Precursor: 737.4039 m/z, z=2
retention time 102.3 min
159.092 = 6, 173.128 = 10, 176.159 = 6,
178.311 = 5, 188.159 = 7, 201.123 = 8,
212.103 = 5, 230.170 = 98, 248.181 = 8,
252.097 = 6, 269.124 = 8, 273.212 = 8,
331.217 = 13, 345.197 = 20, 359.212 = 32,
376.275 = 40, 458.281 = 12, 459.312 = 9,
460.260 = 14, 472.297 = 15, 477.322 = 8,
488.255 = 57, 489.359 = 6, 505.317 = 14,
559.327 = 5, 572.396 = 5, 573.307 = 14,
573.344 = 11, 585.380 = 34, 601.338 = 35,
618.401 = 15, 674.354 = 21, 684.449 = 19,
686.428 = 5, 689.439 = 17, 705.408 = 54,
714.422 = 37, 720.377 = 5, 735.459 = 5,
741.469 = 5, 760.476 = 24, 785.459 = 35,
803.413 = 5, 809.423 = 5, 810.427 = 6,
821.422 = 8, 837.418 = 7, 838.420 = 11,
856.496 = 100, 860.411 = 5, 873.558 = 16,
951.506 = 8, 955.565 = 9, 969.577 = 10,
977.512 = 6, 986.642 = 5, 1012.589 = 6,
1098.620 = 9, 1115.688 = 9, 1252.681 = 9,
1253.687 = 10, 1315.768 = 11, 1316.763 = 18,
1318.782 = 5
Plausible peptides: {"(tmt)-EILVGDVGQTVD": "very strong, 99%"}
PTMs: a TMT 6/10/11-plex tag on the N-terminus
Calculated monoisotopic mass: 1472.7925 Da
Matched intensity: 32%
Bonds covered: 8 of 11
From protein: Cofilin-1 (Cfl1, P18760)
Residues: 54-65
Organism: Mus musculus
Precursor neutral mass: 1472.793 Da
Termini: one end was not made by the enzyme
Order taken from the database: Q9-D12
Fragment annotation: 230.170 (intact tag), 331.217 (a1), 359.212 (b1), 472.297 (b2), 585.380 (b3), 684.449 (b4), 741.469 (b5), 856.496 (b6), 955.565 (b7), 1012.589 (b8)

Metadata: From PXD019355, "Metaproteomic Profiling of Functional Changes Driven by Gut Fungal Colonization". Material from Mus musculus was analysed. Protein cleavage by trypsin. Measured on Orbitrap Fusion Lumos (HCD).